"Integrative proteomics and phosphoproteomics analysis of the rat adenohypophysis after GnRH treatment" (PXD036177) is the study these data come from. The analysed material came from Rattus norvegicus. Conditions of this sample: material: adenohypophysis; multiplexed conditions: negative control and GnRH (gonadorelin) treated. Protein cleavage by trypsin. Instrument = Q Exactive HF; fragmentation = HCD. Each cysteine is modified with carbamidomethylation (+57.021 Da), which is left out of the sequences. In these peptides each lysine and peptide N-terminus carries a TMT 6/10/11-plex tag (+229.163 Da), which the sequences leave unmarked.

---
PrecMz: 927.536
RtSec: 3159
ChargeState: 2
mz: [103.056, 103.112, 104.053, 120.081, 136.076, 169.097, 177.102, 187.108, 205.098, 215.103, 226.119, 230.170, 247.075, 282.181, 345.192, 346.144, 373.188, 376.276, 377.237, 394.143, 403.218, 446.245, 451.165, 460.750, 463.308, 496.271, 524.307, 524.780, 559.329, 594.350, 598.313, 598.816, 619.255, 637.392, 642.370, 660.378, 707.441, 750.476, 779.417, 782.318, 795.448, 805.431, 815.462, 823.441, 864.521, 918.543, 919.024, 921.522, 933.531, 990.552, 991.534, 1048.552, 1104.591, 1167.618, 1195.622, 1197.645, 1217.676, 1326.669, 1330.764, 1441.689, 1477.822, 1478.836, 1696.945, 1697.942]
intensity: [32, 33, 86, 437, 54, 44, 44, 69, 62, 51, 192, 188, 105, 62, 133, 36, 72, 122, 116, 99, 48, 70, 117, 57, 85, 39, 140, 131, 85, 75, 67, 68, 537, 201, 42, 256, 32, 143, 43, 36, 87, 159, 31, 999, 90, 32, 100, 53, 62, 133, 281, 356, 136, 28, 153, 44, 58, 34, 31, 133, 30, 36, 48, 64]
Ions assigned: 104.05 immonium M | 120.08 immonium F | 230.17 tag ion | 376.28 y(1)+ | 377.24 b(1)+ | 463.31 y(2)+ | 524.31 b(2)+ | 594.35 y(3)+ | 637.39 b(3)+ | 707.44 y(4)+ | 750.48 b(4)+ | 864.52 b(5)+ | 919.02 precursor-NH3++ | 933.53 y(6)+ | 990.55 y(7)+ | 1104.59 y(8)+ | 1217.68 y(9)+ | 1330.76 y(10)+ | 1477.82 y(11)+ | 1478.84 y(11)+ isotope
Proposed peptide: FFLINGPEIMSK
Posterior probability: 0.99
Matched intensity: 31% | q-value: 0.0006 | Protein match: Transitional endoplasmic reticulum ATPase (Vcp, P46462) | Position in protein: 266-277 | Species: Rattus norvegicus | Termini: one end was not made by the enzyme